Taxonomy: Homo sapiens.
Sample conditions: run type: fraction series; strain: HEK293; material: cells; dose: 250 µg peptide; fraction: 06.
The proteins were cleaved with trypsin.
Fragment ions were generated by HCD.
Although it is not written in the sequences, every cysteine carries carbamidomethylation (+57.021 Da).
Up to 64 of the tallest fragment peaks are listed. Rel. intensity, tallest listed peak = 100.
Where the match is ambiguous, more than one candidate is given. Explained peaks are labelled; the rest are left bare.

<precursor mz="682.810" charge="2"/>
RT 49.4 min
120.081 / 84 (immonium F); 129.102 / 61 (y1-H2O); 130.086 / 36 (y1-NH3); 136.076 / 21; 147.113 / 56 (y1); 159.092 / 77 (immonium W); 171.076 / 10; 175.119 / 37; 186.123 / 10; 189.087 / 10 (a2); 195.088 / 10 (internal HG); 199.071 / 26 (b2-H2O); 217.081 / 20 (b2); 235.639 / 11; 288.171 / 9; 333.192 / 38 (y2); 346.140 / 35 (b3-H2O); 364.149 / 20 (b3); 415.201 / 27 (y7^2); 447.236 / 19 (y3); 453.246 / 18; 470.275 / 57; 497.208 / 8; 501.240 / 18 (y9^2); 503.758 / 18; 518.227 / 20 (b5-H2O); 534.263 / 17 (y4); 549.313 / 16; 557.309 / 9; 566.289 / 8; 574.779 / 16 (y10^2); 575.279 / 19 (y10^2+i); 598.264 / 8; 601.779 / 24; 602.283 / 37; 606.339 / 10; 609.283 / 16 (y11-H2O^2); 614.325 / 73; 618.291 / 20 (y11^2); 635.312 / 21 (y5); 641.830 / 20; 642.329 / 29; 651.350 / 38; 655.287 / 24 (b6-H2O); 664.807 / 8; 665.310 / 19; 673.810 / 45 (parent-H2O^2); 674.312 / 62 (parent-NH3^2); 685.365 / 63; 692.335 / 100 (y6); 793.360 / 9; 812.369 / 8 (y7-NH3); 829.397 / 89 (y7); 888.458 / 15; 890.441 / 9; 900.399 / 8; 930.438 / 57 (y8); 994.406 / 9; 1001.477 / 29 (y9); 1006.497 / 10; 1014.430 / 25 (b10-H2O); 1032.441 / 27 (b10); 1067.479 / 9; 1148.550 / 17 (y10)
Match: ESFATHGTSNWK
Reliability: 99%
Mods: none; Theoretical neutral mass: 1363.6157 Da; Order taken from the database: none